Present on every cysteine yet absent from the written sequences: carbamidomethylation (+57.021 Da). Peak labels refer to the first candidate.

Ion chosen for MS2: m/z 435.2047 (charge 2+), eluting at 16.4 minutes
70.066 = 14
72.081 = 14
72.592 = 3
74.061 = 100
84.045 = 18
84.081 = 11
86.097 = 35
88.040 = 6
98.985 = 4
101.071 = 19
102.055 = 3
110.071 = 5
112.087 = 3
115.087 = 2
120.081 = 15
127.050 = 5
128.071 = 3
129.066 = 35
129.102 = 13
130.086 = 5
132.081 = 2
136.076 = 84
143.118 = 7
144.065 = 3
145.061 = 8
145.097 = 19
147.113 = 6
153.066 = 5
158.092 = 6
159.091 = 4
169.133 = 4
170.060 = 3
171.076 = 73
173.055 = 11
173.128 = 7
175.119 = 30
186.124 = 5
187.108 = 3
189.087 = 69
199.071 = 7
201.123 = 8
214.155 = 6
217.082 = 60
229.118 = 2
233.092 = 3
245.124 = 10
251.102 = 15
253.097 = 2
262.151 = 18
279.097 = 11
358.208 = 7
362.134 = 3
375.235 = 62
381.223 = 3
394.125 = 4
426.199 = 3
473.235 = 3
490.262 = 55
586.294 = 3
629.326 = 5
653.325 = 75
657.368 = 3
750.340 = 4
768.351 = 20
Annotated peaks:
ion	m/z
y1 +R	175.12
y2 +S	262.15
y3 +L	375.24
y4 +D	490.26
y5 +Y	653.33
y6 +D	768.35
b2 +TD	217.08
y1-NH3	158.09
y2-NH3	245.12
y3-NH3	358.21
y4-NH3	473.24
y6-H2O	750.34
b2-H2O	199.07
b3-H2O	362.13
a1	74.06
a2	189.09
p-H2O++	426.20
LS-CO internal	173.13
LS internal	201.12
DL internal	229.12
DY-CO internal	251.10
DY internal	279.10
DYD internal	394.13
imm(L/I)	86.10
imm(D)	88.04
imm(R-NH3)	112.09
imm(Y)	136.08
Peptide: TDYDLSR (prob. 0.99)
Modifications: none
Calculated monoisotopic mass: 868.3927 Da
Mass error: +2.5 ppm
Matched intensity: 67%
Bonds covered: 6 of 6
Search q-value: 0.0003
Protein: Glycine--tRNA ligase (glyQS, F4LW59)
Organism: Tepidanaerobacter acetatoxydans
Precursor neutral mass: 868.395 Da

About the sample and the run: Conditions of this sample: organism: SEM1b microbial consortium (Ruminiclostridium thermocellum, Coprothermobacter proteolyticus, Methanothermobacter thermautotrophicus and others); material: cells from culture; medium: spruce cellulose medium; time: 23 h. Protein cleavage by trypsin. The instrument was Q Exactive, and the fragmentation method was HCD.